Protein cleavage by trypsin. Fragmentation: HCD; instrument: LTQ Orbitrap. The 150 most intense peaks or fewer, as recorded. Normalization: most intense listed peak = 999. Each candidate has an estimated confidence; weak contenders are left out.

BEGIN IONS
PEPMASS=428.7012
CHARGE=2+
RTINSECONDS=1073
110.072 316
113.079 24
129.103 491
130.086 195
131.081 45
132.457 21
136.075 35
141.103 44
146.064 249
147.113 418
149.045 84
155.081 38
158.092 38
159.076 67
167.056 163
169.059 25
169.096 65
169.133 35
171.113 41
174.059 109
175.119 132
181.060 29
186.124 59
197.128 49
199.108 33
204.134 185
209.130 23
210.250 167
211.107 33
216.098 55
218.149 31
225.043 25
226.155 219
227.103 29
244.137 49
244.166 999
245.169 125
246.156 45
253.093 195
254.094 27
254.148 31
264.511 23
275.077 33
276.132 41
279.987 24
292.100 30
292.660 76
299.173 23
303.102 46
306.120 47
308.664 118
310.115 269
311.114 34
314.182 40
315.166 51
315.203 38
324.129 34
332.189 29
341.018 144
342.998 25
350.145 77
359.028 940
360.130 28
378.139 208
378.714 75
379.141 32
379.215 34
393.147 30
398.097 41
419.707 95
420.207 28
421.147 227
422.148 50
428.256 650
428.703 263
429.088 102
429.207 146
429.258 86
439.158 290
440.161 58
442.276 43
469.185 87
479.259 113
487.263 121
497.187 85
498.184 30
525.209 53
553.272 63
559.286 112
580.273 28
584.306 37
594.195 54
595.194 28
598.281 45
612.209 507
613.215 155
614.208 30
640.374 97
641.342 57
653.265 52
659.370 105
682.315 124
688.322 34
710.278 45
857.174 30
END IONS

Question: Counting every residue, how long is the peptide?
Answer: 7 residues long.

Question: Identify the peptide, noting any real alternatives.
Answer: [-17.0265]-QEHFQGK - almost certain

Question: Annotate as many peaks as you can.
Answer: y1-H2O 129.103 | y1 147.113 | imm(H) 110.072 | b3 378.139 | y1-NH3 130.086 | y2 204.134 | y5++ 308.664 | y4 479.259 | a3 350.145 | y2-H2O 186.124 | b4 525.209 | b5 653.265 | y3-NH3 315.166 | b6 710.278 | y3-H2O 314.182 | b3 isotope 379.141 | y3 332.189 | b3-H2O 360.130

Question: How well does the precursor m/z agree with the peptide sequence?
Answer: Calculated m/z 428.7010 implies an error of +0.4 ppm.